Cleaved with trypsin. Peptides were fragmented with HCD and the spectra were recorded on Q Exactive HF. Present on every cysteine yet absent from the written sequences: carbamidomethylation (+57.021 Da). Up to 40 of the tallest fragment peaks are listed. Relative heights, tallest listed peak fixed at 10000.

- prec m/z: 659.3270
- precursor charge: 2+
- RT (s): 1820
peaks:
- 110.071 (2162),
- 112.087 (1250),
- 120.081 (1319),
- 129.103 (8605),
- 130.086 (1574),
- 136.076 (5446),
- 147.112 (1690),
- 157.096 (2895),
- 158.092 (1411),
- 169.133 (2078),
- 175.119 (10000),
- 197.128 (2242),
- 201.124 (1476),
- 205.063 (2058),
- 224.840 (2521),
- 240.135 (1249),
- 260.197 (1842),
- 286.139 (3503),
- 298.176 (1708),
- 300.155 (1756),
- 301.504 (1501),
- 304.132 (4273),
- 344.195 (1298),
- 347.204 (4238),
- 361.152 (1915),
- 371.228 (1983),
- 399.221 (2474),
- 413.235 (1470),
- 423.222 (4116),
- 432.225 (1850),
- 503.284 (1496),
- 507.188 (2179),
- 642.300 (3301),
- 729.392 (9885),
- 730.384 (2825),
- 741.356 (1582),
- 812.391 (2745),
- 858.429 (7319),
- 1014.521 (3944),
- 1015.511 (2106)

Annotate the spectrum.
175.12	y1 +R
503.28	y4 +NTL
729.39	y6 +PE
858.43	y7 +E
1014.52	y9 +GV
157.10	b2 +GV
304.13	b3 +M[Oxidation]
361.15	b4 +G
158.09	y1-NH3
240.14	b3-CH4SO
129.10	a2
205.06	int M[Oxidation]G
286.14	int GVE
112.09	Imm-R-NH3

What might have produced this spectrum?
GVM[Oxidation]GVEPENTLR
Estimated confidence: 0.99
Next best: nothing close